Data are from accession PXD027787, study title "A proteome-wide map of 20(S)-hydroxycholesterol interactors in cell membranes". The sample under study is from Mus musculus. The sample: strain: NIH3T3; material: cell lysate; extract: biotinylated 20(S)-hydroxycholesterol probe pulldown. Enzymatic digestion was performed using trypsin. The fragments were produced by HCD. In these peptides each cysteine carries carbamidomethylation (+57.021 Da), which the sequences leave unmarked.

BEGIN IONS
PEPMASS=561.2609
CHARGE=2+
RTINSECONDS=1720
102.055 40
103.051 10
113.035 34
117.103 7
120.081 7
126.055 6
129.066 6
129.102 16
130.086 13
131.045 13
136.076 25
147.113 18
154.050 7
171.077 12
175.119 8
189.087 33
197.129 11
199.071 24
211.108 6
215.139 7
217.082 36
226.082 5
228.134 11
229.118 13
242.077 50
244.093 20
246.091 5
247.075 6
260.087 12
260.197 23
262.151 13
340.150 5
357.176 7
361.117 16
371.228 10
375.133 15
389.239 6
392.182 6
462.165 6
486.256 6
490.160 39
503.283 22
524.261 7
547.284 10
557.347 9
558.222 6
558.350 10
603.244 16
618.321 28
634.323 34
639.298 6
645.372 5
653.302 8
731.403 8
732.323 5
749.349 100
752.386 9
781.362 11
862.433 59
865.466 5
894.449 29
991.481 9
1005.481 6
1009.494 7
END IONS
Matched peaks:
147.113 y1
260.197 y2
389.239 y3
503.283 y4
634.323 y5
749.349 y6
862.433 y7
991.481 y8
131.045 b1
260.087 b2
129.102 y1-18
130.086 y1-17
371.228 y3-18
486.256 y4-17
732.323 y6-17
242.077 b2-18
103.051 a1
357.176 int NEI
361.117 int DMN
375.133 int MNE
490.160 int DMNE
102.055 immonium E
Best hit: [+43.0058]-SEIDMNEIK
Probability: 90%
Modifications: carbamylation on the N-terminus
Calculated monoisotopic mass: 1120.5070 Da
Matched intensity: 51%
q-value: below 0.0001
Species: Mus musculus
Observed mass: 1120.507 Da
Stretches of unproven order: none